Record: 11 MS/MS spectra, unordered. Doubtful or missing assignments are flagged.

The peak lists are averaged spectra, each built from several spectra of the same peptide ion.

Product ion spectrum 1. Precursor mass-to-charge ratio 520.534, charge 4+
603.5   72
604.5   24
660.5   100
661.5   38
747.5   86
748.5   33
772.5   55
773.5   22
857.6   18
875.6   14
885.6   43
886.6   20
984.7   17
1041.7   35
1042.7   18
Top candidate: HLDHGVLLVGYGASGFAPIR - 90%
Explained intensity: 97%
Protein's organism: Zea mays
Fragment assignments: [(603.5, "y5"), (604.5, "y5 13C"), (660.5, "y6"), (661.5, "y6 13C"), (747.5, "y7"), (748.5, "y7 13C"), (772.5, "b7"), (773.5, "b7 13C"), (875.6, "y9"), (885.6, "b8"), (886.6, "b8 13C"), (984.7, "b9"), (1041.7, "b10"), (1042.7, "b10 13C")]

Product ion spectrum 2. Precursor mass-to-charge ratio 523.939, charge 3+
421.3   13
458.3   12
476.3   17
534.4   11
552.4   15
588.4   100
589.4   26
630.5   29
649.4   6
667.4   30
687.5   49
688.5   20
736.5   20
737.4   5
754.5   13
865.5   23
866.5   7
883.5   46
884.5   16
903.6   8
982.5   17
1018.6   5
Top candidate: HLSTIDSEVLWNR - 90%
Explained intensity: 91%
Fragment assignments: [(421.3, "b4-H2O"), (458.3, "y3-NH3"), (534.4, "b5-H2O"), (552.4, "b5"), (588.4, "y4"), (589.4, "y4 13C"), (649.4, "b6-H2O"), (667.4, "b6"), (687.5, "y5"), (688.5, "y5 13C"), (736.5, "b7-H2O"), (737.4, "b7-H2O 13C"), (754.5, "b7"), (865.5, "b8-H2O"), (866.5, "b8-H2O 13C"), (883.5, "b8"), (884.5, "b8 13C"), (903.6, "y7"), (982.5, "b9"), (1018.6, "y8")]

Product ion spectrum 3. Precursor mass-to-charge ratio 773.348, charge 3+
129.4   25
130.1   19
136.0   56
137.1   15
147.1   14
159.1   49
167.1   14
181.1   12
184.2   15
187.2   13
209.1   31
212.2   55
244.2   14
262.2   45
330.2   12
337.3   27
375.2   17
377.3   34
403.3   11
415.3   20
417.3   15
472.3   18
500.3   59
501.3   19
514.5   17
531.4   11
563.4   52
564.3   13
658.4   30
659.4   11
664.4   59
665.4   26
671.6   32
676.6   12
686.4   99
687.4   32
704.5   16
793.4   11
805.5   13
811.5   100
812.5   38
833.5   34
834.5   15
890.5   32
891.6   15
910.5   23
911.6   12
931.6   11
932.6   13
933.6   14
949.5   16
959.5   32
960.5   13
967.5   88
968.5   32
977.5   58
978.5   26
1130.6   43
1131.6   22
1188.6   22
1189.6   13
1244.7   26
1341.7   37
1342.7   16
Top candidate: HAGAYWFGSPNYGVFTWDDK - 99%
Explained intensity: 83%
Fragment assignments: [(130.1, "y1-NH3"), (136.0, "imm. Y"), (147.1, "y1"), (159.1, "imm. W"), (181.1, "a2"), (209.1, "b2"), (244.2, "y2-H2O"), (262.2, "y2"), (337.3, "b4"), (377.3, "y3"), (417.3, "b7++"), (472.3, "a5"), (500.3, "b5"), (501.3, "b5 13C"), (563.4, "y4"), (564.3, "y4 13C"), (658.4, "a6"), (664.4, "y5"), (665.4, "y5 13C"), (671.6, "y11++"), (676.6, "b12++"), (686.4, "b6"), (687.4, "b6 13C"), (793.4, "y6-H2O"), (811.5, "y6"), (812.5, "y6 13C"), (833.5, "b7"), (834.5, "b7 13C"), (890.5, "b8"), (891.6, "b8 13C"), (910.5, "y7"), (911.6, "y7 13C"), (949.5, "y8-H2O or a9"), (959.5, "b9-H2O"), (960.5, "b9-H2O 13C"), (967.5, "y8"), (968.5, "y8 13C"), (977.5, "b9"), (978.5, "b9 13C"), (1130.6, "y9"), (1131.6, "y9 13C"), (1188.6, "b11"), (1189.6, "b11 13C"), (1244.7, "y10"), (1341.7, "y11"), (1342.7, "y11 13C")]

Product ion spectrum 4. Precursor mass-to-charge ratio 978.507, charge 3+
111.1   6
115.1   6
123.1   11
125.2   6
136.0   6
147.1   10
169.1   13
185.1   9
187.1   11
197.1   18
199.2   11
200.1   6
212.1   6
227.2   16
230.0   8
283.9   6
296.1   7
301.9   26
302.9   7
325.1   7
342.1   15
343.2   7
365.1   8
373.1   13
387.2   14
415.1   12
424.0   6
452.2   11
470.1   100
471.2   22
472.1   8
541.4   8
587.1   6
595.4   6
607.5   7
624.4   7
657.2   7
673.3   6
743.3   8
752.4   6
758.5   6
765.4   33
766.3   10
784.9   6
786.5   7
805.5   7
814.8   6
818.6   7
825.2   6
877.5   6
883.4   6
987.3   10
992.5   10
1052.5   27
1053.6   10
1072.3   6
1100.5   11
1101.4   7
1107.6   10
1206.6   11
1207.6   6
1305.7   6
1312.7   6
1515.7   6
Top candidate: GEDLPELEM[Oxidation]GLSN[Deamidated]IIVVDNLPVVPPEK - 99%
Explained intensity: 47%
Fragment assignments: [(147.1, "y1"), (187.1, "b2 or y3++"), (283.9, "b3-H2O"), (301.9, "b3"), (373.1, "y3"), (387.2, "a4"), (415.1, "b4"), (452.2, "y4-H2O"), (470.1, "y4"), (471.2, "y4 13C"), (758.5, "b14++"), (765.4, "y7"), (766.3, "y7 13C"), (883.4, "b8"), (992.5, "y9"), (1107.6, "y10"), (1206.6, "y11"), (1207.6, "y11 13C"), (1305.7, "y12"), (1515.7, "b14")]

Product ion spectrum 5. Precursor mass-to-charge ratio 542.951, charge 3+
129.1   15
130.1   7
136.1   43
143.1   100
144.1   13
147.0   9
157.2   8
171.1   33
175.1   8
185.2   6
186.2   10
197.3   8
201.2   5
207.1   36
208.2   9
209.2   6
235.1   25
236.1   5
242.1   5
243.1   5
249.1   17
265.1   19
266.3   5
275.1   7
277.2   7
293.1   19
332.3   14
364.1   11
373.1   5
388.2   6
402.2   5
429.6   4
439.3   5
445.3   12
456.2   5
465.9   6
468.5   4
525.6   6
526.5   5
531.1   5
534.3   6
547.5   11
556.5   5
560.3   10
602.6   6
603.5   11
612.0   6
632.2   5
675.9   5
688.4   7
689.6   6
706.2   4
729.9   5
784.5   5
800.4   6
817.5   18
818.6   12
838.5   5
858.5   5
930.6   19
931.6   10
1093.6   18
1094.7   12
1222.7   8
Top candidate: GLAYEYLEQDLGKK - 99%
Explained intensity: 51%
Protein's organism: Zea mays
Fragment assignments: [(136.1, "imm. Y"), (143.1, "a2"), (147.0, "y1"), (171.1, "b2"), (242.1, "b3"), (275.1, "y2"), (332.3, "y3"), (445.3, "y4"), (465.9, "y8++"), (534.3, "b5"), (547.5, "y9++"), (560.3, "y5"), (612.0, "y10++"), (688.4, "y6"), (800.4, "y7-NH3"), (817.5, "y7"), (818.6, "y7 13C"), (930.6, "y8"), (931.6, "y8 13C"), (1093.6, "y9"), (1094.7, "y9 13C"), (1222.7, "y10")]

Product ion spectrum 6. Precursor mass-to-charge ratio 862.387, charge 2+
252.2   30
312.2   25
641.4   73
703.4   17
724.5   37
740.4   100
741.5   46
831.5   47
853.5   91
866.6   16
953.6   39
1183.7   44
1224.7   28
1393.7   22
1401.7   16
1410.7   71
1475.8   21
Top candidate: HIC[Carbamidomethyl]DDVLM[Oxidation]DYDALK - 90%
Explained intensity: 39%
Fragment assignments: [(641.4, "b5"), (724.5, "y6"), (740.4, "b6"), (741.5, "b6 13C"), (1393.7, "b11")]

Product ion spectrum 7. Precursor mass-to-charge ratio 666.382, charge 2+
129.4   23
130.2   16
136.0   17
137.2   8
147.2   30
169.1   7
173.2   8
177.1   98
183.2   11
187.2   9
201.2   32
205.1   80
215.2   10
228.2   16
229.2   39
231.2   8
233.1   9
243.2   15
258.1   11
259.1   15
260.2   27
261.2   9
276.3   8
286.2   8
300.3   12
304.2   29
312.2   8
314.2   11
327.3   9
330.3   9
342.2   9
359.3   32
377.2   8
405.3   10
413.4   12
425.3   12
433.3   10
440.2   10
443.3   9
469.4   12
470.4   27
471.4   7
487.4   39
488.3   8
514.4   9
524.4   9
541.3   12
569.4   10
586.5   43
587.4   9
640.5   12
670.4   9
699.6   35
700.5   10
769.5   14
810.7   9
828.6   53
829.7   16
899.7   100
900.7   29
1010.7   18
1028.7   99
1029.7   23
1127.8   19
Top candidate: GFVEAELVQVLK - 99%
Explained intensity: 68%
Fragment assignments: [(147.2, "y1"), (177.1, "a2"), (187.2, "b2-H2O"), (205.1, "b2"), (243.2, "y2-NH3"), (260.2, "y2"), (276.3, "a3"), (286.2, "b3-H2O"), (304.2, "b3"), (359.3, "y3"), (405.3, "a4"), (433.3, "b4"), (469.4, "y4-H2O"), (470.4, "y4-NH3"), (471.4, "y4-NH3 13C"), (487.4, "y4"), (488.3, "y4 13C"), (569.4, "y5-NH3"), (586.5, "y5"), (587.4, "y5 13C"), (699.6, "y6"), (700.5, "y6 13C"), (828.6, "y7"), (829.7, "y7 13C"), (899.7, "y8"), (900.7, "y8 13C"), (1010.7, "y9-H2O"), (1028.7, "y9"), (1029.7, "y9 13C"), (1127.8, "y10")]

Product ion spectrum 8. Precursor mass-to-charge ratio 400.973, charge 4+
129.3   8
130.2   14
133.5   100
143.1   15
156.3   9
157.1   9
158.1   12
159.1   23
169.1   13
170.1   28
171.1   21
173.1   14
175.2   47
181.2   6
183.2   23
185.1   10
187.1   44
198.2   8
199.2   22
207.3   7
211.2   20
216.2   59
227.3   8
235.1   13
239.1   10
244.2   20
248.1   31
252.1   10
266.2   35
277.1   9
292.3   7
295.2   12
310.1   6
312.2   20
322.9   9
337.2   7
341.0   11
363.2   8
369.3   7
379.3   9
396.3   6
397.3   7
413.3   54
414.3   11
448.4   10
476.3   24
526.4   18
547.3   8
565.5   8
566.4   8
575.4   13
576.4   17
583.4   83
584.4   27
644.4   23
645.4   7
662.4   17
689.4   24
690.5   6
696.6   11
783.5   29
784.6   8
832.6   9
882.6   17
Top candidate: GWGAHPLVSLGLTHR - 99%
Explained intensity: 39%
Fragment assignments: [(158.1, "y1-NH3"), (159.1, "imm. W"), (175.2, "y1"), (207.3, "y3++"), (216.2, "a2"), (244.2, "b2"), (292.3, "y5++"), (312.2, "y2"), (396.3, "y3-NH3"), (413.3, "y3"), (414.3, "y3 13C"), (526.4, "y4"), (566.4, "y5-NH3"), (583.4, "y5"), (584.4, "y5 13C"), (696.6, "y6"), (783.5, "y7"), (784.6, "y7 13C"), (882.6, "y8")]

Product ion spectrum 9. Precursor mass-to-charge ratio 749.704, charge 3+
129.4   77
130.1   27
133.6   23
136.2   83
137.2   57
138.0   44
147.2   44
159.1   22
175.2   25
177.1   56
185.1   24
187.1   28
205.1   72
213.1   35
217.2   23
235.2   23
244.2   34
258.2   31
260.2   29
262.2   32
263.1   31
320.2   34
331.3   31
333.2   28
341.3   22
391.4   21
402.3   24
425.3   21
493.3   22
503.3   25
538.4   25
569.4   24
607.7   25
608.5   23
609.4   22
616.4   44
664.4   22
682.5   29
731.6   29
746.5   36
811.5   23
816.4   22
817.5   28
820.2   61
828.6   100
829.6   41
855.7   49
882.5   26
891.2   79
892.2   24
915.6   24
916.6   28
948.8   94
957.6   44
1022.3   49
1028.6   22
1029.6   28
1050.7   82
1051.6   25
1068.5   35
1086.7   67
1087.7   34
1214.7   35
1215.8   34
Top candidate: FGFDAAFNYKEEPDLTAALK - 99%
Explained intensity: 56%
Fragment assignments: [(136.2, "imm. Y"), (147.2, "y1"), (177.1, "a2"), (187.1, "b2-H2O"), (205.1, "b2"), (260.2, "y2"), (331.3, "y3"), (402.3, "y4"), (503.3, "y5"), (538.4, "b5"), (607.7, "y11++"), (616.4, "y6"), (731.6, "y7"), (746.5, "y13++"), (816.4, "b14++"), (820.2, "y14++"), (828.6, "y8"), (829.6, "y8 13C"), (855.7, "y15++"), (891.2, "y16++"), (948.8, "y17++"), (957.6, "y9"), (1022.3, "y18++"), (1050.7, "y19++"), (1086.7, "y10"), (1087.7, "y10 13C"), (1214.7, "y11"), (1215.8, "y11 13C")]

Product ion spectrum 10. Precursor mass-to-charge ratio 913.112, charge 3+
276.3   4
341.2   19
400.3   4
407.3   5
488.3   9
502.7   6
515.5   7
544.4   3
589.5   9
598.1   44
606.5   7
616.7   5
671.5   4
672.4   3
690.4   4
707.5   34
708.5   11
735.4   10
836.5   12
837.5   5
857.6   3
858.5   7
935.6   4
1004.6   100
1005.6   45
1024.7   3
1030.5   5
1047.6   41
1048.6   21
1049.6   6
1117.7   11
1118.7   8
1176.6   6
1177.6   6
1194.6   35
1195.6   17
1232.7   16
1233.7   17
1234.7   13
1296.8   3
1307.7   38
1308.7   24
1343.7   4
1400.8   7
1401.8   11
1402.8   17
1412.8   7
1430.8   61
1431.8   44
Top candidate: KGTSTMTPENFLPTDIPATWAAMEK - 99%
Explained intensity: 79%
Fragment assignments: [(276.3, "y2"), (407.3, "y3"), (598.1, "b11++"), (606.5, "b6"), (690.4, "b7-NH3"), (707.5, "b7"), (708.5, "b7 13C"), (735.4, "y6"), (836.5, "y7"), (837.5, "y7 13C"), (858.5, "b16-H2O++"), (1004.6, "y9"), (1005.6, "y9 13C"), (1030.5, "b10-NH3"), (1047.6, "b10"), (1048.6, "b10 13C"), (1117.7, "y10"), (1118.7, "y10 13C"), (1176.6, "b11-H2O"), (1194.6, "b11"), (1195.6, "b11 13C"), (1232.7, "y11"), (1307.7, "b12"), (1308.7, "b12 13C"), (1412.8, "y13-H2O"), (1430.8, "y13"), (1431.8, "y13 13C")]

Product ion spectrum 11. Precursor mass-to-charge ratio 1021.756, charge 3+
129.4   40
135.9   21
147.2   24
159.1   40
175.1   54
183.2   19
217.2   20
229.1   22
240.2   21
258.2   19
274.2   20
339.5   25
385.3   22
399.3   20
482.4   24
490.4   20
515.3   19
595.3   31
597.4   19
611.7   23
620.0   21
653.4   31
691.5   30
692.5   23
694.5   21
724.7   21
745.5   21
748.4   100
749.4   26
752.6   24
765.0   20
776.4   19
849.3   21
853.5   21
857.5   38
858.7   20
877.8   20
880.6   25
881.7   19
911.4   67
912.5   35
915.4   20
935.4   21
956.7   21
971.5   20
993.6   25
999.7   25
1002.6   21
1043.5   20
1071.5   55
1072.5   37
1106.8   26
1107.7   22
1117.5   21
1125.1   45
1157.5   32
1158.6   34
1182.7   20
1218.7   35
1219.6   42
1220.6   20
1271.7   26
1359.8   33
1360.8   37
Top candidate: GSEHAIDFWN[Deamidated]ISENDEFC[Carbamidomethyl]YGGAC[Carbamidomethyl]EVR - 75%; else GSEHAIDFWNISEN[Deamidated]DEFC[Carbamidomethyl]YGGAC[Carbamidomethyl]EVR - 25%
Fragment assignments for the leading candidate: [(159.1, "imm. W"), (175.1, "y1"), (274.2, "b3 or y2"), (385.3, "y3-H2O"), (482.4, "b5"), (595.3, "b6"), (691.5, "y6"), (748.4, "y7"), (749.4, "y7 13C"), (853.5, "y14++"), (857.5, "b8"), (858.7, "b8 13C"), (911.4, "y8"), (912.5, "y8 13C"), (1043.5, "b9"), (1071.5, "y9"), (1072.5, "y9 13C"), (1158.6, "b10 or b19++"), (1218.7, "y10"), (1271.7, "b11")]

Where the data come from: Source organism: Zea mays. Peptide fragmentation: HCD. Expect fragment mass errors of up to 0.5 m/z.